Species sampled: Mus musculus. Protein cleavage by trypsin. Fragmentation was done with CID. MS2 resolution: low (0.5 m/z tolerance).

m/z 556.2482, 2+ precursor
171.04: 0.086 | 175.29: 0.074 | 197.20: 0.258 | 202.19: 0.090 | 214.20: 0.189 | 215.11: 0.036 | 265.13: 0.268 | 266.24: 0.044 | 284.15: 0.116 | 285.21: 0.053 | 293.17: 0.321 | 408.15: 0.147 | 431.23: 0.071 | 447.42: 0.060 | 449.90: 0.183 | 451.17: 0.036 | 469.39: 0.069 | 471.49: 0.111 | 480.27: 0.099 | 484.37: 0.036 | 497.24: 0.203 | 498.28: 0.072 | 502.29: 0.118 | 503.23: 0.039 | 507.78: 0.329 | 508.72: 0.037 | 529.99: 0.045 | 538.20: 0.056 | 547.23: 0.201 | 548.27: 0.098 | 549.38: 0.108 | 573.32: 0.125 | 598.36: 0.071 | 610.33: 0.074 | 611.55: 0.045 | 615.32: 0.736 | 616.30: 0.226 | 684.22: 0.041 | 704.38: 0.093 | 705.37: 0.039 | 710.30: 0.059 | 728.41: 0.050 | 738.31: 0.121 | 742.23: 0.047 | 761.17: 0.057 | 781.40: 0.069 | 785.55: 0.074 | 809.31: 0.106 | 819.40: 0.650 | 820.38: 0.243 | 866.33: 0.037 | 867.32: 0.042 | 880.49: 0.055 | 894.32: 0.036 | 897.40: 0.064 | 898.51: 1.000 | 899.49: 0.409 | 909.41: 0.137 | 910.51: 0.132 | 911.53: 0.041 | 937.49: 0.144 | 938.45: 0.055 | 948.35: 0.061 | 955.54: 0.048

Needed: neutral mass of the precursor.
Neutral mass: 1110.482 Da; formula: (m/z − 1.00728) × 2.

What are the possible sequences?
1) YEDMAAFMK[Label:13C(6)] [very high]

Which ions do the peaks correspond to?
284.15 = y2+, 431.23 = y3+, 502.29 = y4+, 573.32 = y5+, 704.38 = y6+, 819.40 = y7+, 948.35 = y8+, 293.17 = b2+, 408.15 = b3+, 610.33 = b5+, 265.13 = a2+, 547.23 = precursor-H2O++, 503.23 = y4+ isotope, 705.37 = y6+ isotope, 820.38 = y7+ isotope

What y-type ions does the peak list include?
y2, y3, y4, y5, y6, y7 and y8.

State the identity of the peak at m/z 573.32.
m/z 573.32: y5+, the last 5 residues (AAFMK), charge 1+.

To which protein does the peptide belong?
14-3-3 protein sigma (Sfn, O70456), residues 19 to 27.

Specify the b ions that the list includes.
b2, b3 and b5.